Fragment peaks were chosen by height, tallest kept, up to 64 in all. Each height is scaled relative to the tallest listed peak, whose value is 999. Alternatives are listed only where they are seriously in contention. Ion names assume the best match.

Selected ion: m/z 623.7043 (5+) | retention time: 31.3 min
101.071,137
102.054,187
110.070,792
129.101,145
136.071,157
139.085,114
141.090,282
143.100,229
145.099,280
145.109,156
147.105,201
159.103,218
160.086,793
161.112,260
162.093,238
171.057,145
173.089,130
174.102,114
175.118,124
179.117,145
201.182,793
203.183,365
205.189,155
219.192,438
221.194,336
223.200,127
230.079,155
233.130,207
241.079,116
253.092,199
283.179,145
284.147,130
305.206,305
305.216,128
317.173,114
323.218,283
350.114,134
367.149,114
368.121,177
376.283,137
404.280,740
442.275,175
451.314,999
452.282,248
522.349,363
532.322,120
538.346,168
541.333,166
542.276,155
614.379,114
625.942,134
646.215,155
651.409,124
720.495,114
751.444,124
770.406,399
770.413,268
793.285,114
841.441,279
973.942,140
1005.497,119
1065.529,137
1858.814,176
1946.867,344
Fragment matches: 451.314 (y1); 110.070 (immonium H); 404.280 (b1); 522.349 (y2); 1946.867 (b14); 841.441 (b5); 770.413 (b4); 102.054 (immonium E); 368.121 (DHD internal); 1858.814 (b13-17); 541.333 (b2); 542.276 (b7^2); 973.942 (b14^2); 101.071 (immonium Q); 376.283 (a1); 1065.529 (b7-18); 625.942 (b13^3); 651.409 (y3)
Call: [+304.2054]-VHNDAQNFDYDHDAFLGAEEAK[+304.2054]
How sure: highly likely
Modifications: an iTRAQ 8-plex tag on the N-terminus and an iTRAQ 8-plex tag on K22; Share of listed intensity explained: 36%; Backbone bonds with an ion: 10 of 21; Protein: Calumenin (Calu, O35887); Protein positions: 38-59; Order not shown by the fragments: N3-D4, Q6-N7, F8-D13, F15-E19

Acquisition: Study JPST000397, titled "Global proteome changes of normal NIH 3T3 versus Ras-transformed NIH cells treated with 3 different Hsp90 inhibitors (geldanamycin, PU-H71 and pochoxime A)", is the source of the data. Species: Mus musculus. Experimental condition: material: cultured fibroblast cells; time: 24 h treatment; medium: DMEM with 10% fetal bovine serum; mixed in run: normal NIH-3T3 and Ras-transformed NIH-3T3 cells treated with vehicle (DMSO), geldanamycin, PU-H71 or pochoxime A. The digesting enzyme was trypsin. The measurements were made on TripleTOF 5600.